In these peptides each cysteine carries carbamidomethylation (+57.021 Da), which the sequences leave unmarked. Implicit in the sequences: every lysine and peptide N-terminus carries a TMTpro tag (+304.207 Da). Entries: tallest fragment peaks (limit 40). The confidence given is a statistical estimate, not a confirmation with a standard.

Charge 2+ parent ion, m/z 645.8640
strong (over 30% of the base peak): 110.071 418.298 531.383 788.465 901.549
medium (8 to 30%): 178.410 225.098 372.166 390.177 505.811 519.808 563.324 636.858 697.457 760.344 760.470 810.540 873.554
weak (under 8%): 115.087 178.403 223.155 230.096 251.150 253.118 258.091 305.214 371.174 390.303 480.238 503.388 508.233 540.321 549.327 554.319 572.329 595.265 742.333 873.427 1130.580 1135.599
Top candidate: LLPCLHSF - high, 99%
Modifications: only the fixed ones | Molecular formula: C54[13C]7H96N12[15N]2O14S | Matched intensity: 85% | Bonds covered: 6 of 7 | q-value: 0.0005 | Observed mass: 1289.713 Da | Termini: one end was not made by the enzyme | Order taken from the database: P3-C4
Peaks accounted for: 110.071 [H immonium], 223.155 [internal-LH-CO], 225.098 [internal-HS], 230.096 [internal-PC-CO], 251.150 [internal-LH], 253.118 [y2], 258.091 [internal-PC], 305.214 [cleaved tag], 371.174 [internal-LPC], 372.166 [y3-H2O], 390.177 [y3], 390.303 [a1], 418.298 [b1], 503.388 [a2], 508.233 [internal-PCLH], 519.808 [b6^2], 531.383 [b2], 554.319 [b7-H2O^2], 563.324 [b7^2], 595.265 [internal-PCLHS], 636.858 [p-H2O^2], 742.333 [y6-H2O], 760.344 [y6], 760.470 [a4], 788.465 [b4], 873.427 [y7], 873.554 [a5], 901.549 [b5]

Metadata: The material is from Homo sapiens. The digest was prepared with trypsin. Instrument and fragmentation method: Orbitrap Fusion Lumos, HCD.